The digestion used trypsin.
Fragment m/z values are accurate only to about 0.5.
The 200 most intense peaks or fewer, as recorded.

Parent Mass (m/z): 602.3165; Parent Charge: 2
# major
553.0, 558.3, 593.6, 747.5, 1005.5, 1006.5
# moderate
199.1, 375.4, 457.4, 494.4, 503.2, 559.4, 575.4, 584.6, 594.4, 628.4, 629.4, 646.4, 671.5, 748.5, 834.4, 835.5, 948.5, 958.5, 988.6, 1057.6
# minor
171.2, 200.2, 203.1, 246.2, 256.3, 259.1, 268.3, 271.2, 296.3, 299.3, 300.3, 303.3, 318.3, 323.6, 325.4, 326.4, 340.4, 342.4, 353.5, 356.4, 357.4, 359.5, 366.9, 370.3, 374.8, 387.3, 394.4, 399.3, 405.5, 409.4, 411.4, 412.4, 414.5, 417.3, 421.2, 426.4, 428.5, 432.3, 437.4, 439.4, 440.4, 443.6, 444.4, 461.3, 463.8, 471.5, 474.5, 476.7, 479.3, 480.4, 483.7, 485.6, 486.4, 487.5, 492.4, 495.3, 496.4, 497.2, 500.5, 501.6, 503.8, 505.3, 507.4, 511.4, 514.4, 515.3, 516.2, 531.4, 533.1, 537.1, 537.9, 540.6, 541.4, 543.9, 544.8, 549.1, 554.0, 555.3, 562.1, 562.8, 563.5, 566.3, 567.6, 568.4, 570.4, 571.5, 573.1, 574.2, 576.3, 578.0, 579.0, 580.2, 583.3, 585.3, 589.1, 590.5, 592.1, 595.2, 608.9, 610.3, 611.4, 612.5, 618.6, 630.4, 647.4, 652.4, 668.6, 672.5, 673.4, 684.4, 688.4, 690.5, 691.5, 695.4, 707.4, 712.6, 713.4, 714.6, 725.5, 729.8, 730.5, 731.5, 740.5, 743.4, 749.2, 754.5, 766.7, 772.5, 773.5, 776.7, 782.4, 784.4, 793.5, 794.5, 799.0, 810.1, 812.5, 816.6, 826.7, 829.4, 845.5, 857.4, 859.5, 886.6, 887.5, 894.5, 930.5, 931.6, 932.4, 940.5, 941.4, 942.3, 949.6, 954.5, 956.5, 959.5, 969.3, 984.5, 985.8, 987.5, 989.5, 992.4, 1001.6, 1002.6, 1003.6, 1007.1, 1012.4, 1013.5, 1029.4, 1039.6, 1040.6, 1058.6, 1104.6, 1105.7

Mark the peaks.
- b2+, 199.1
- y2+, 246.2
- b3+, 256.3
- b4+, 370.3
- b5-H2O+, 439.4
- y4+, 474.5
- y10-H2O++, 494.4
- y10++, 503.2
- y11++, 553.0
- y5-NH3+, 558.3
- y5-NH3+ iso1, 559.4
- y5+, 575.4
- y5+ iso1, 576.3
- precursor-H2O++, 593.6
- b7+, 629.4
- b7+ iso1, 630.4
- y6+, 690.5
- y6+ iso1, 691.5
- y7+, 747.5
- y7+ iso1, 748.5
- b9-NH3+, 812.5
- y8+, 834.4
- y8+ iso1, 835.5
- b10-NH3+, 941.4
- b10-NH3+ iso1, 942.3
- y9+, 948.5
- y9+ iso1, 949.6
- b10+, 958.5
- b10+ iso1, 959.5
- y10-H2O+, 987.5
- y10+, 1005.5
- y10+ iso1, 1006.5
- b11-H2O+, 1039.6
- b11-NH3+, 1040.6
- b11+, 1057.6
- b11+ iso1, 1058.6

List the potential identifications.
1. VVGNSGDTVEVK (prob. 0.99)

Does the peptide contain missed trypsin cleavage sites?
Missed sites: 0.